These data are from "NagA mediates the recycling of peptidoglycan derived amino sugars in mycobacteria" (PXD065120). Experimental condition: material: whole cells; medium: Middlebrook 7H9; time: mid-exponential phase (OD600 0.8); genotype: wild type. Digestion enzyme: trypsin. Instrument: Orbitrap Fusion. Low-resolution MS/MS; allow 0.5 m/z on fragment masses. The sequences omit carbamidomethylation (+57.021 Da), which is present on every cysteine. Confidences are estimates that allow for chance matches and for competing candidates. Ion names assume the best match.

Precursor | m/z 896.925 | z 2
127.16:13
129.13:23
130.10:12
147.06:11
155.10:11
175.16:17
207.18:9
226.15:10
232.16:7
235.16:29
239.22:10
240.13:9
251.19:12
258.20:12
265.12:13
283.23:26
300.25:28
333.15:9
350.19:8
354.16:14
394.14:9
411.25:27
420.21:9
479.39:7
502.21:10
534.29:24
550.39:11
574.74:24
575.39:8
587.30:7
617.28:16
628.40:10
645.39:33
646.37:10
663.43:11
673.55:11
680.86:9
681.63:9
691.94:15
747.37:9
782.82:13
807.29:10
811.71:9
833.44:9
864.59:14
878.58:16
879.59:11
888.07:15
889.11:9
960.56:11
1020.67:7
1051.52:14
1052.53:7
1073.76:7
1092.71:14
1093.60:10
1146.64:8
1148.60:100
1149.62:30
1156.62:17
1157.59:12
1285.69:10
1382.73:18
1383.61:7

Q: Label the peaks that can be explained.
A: {"y1 +K": 147.06, "y3 +GE": 333.15, "y4 +S": 420.21, "y6 +GG": 534.29, "y8 +CI": 807.29, "y10 +PF": 1051.52, "y11 +P": 1148.60, "y11^2+": 574.74, "y12 +H": 1285.69, "y13 +P": 1382.73, "y13^2+": 691.94, "b2 +GP": 155.10, "b3 +Q": 283.23, "b4 +Q": 411.25, "b6 +PH": 645.39, "b10": 1146.64, "y1-18": 129.13, "y2-18": 258.20, "b3-18": 265.12, "b4-17": 394.14, "b6-17": 628.40, "a2": 127.16, "a6": 617.28, "p-18^2+": 888.07, "b6 isotope": 646.37, "y10 isotope": 1052.53, "y11 isotope": 1149.62, "y13 isotope": 1383.61}

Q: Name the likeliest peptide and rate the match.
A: GPQQPHPPFCIGGSGEK [almost certain, 99%]

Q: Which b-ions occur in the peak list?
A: b2, b3, b4, b6 and b10.

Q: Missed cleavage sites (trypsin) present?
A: No missed sites.

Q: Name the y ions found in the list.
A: y1, y3, y4, y6, y8, y10, y11, y12 and y13.